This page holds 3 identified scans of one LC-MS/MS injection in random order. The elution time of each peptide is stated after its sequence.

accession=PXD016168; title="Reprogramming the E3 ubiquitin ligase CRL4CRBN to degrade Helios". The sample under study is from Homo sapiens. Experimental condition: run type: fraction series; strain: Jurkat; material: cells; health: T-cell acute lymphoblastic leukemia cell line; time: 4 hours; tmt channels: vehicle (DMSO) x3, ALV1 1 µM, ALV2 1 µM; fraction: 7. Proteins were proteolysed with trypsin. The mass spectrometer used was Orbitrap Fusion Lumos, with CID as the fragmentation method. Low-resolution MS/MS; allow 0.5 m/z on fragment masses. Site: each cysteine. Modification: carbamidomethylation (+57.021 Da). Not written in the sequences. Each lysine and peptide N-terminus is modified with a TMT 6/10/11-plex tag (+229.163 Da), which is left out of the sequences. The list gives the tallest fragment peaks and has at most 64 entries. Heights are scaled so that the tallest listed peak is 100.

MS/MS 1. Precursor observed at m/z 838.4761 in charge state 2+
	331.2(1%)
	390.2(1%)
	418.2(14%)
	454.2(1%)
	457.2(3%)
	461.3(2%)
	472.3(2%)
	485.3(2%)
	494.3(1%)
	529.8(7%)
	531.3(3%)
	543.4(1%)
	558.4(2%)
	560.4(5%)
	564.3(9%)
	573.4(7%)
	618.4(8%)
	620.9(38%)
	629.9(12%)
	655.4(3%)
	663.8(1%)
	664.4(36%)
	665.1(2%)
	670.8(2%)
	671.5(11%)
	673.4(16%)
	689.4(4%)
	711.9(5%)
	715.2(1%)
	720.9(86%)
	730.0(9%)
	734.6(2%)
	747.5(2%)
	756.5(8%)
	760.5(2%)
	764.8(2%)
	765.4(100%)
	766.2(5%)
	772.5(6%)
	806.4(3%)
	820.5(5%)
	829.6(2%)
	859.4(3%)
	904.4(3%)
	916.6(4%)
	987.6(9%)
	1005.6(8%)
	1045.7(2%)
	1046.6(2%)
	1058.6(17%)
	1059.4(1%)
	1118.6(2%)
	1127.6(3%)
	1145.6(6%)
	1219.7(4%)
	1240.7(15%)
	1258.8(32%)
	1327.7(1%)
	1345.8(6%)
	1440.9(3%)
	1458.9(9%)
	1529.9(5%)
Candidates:
1. QVTITGSAASISLAQ (98%)
Fragment annotation:
b11: 1258.8
b9: 1058.6
b11-H2O: 1240.7
y4: 418.2
b4: 671.5
b8: 987.6
b13: 1458.9
y11: 1005.6
y6: 618.4
b10: 1145.6
b12: 1345.8
b5: 772.5
b14: 1529.9
b7: 916.6
y7: 689.4
y13: 1219.7
b2: 457.2
b13-H2O: 1440.9
y5: 531.3
b10-H2O: 1127.6
y10: 904.4
y8: 760.5
b3: 558.4
y3: 331.2
b12-H2O: 1327.7
b9 iso1: 1059.4
Recorded at 129.9 min

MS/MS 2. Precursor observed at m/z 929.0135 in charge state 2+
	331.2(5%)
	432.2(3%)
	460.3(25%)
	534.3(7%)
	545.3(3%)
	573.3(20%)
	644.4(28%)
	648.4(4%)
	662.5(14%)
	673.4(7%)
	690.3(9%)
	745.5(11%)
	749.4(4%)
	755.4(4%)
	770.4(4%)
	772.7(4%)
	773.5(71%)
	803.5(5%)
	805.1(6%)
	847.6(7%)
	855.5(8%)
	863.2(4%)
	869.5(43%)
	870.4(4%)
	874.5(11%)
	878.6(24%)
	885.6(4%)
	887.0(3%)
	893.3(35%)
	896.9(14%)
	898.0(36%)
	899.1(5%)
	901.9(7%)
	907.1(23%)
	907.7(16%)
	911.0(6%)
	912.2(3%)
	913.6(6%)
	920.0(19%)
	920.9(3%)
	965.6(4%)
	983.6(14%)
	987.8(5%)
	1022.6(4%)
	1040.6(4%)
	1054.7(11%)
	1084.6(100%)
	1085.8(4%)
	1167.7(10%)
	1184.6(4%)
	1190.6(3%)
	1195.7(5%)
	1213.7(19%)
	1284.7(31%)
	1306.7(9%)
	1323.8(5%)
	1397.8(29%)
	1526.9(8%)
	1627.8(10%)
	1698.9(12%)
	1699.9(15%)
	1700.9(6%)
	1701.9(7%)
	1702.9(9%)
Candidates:
1. TELAEPIAIRPTSET (99%)
Fragment annotation:
y10: 1084.6
b5: 773.5
b14^2: 869.5
y12: 1284.7
y13: 1397.8
b4: 644.4
b2: 460.3
b3: 573.3
y11: 1213.7
precursor-H2O^2: 920.0
b10^2: 662.5
b7: 983.6
y8: 874.5
a5: 745.5
b8: 1054.7
b9: 1167.7
y6: 690.3
b10-NH3: 1306.7
y14: 1526.9
y6-NH3: 673.4
y5: 534.3
b13^2: 805.1
y11-H2O: 1195.7
y7: 803.5
b10: 1323.8
b1: 331.2
b7-H2O: 965.6
b5-H2O: 755.4
y10 iso1: 1085.8
a2: 432.2
a3: 545.3
Recorded at 100.6 min

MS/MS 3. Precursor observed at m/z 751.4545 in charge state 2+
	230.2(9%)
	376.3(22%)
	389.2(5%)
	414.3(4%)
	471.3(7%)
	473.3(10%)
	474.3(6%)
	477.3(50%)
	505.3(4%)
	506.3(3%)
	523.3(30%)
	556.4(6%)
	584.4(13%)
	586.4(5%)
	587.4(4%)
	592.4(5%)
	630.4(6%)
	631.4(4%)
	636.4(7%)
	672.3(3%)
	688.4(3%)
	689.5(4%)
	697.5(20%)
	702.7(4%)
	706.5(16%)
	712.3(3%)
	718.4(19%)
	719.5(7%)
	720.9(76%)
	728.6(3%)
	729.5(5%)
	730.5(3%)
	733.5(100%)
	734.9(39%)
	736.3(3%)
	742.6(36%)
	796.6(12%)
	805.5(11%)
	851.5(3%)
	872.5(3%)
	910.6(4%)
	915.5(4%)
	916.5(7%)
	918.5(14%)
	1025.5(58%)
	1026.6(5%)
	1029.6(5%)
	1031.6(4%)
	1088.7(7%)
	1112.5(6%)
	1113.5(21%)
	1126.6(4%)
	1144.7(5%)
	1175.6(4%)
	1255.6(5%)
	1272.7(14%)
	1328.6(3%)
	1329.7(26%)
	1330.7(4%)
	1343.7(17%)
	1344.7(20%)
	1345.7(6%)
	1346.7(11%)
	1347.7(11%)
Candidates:
1. PSGILVNDTK (99%)
Fragment annotation:
b8: 1025.5
y2: 477.3
precursor-H2O^2: 742.6
y1: 376.3
b5: 697.5
y4: 706.5
y6: 918.5
b4: 584.4
b6: 796.6
y5: 805.5
y8: 1088.7
b3: 471.3
a4: 556.4
y3: 592.4
b8 iso1: 1026.6
b2: 414.3
y4-NH3: 689.5
b9: 1126.6
y7: 1031.6
b7: 910.6
y4-H2O: 688.4
Recorded at 79.6 min